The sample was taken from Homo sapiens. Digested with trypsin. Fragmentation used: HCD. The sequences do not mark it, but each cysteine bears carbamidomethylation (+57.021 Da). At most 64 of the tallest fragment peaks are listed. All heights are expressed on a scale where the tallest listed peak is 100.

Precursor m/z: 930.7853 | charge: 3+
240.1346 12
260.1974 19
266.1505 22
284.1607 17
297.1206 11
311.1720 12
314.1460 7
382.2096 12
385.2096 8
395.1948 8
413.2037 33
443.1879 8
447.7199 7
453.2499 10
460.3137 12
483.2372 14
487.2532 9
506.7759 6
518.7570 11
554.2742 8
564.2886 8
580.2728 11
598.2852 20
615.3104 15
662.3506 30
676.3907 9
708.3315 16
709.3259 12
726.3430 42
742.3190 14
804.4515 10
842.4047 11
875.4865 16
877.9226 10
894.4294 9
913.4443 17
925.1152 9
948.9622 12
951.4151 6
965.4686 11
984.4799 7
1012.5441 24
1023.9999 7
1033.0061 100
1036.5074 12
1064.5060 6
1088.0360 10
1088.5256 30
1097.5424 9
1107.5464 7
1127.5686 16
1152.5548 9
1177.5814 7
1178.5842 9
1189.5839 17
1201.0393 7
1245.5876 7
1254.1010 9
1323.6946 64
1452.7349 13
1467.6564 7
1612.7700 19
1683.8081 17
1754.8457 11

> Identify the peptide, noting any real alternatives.
PSVEGQQPAAAAACEPVDHAQSESILK, 99%

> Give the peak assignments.
1033.0061: y20++; 1323.6946: y12; 726.3430: b7; 413.2037: b4; 662.3506: y12++; 1088.5256: y21-NH3++; 1012.5441: y9; 266.1505: b3-H2O; 598.2852: b6; 260.1974: y2; 1612.7700: y14; 1683.8081: y15; 1189.5839: y23++; 284.1607: b3; 913.4443: y17++; 875.4865: y8; 708.3315: b7-H2O; 1127.5686: y10; 1452.7349: y13; 311.1720: internal-PAAA; 1036.5074: b11; 460.3137: y4; 382.2096: internal-PAAAA; 240.1346: internal-PAA; 948.9622: y18++; 1754.8457: y16; 842.4047: y15++; 580.2728: b6-H2O; 965.4686: b10; 877.9226: y16++; 804.4515: y7; 453.2499: internal-PAAAAA; 1088.0360: y21-H2O++; 676.3907: y6; 1152.5548: y22-NH3++; 1254.1010: y24++; 1178.5842: b13; 894.4294: b9; 925.1152: parent-NH3+++; 564.2886: y10++; 385.2096: a4; 443.1879: internal-EGQQ; 395.1948: b4-H2O; 1245.5876: y24-NH3++; 314.1460: internal-GQQ; 1023.9999: y20-H2O++; 1107.5464: b12; 1467.6564: b15; 984.4799: y19++; 506.7759: y9++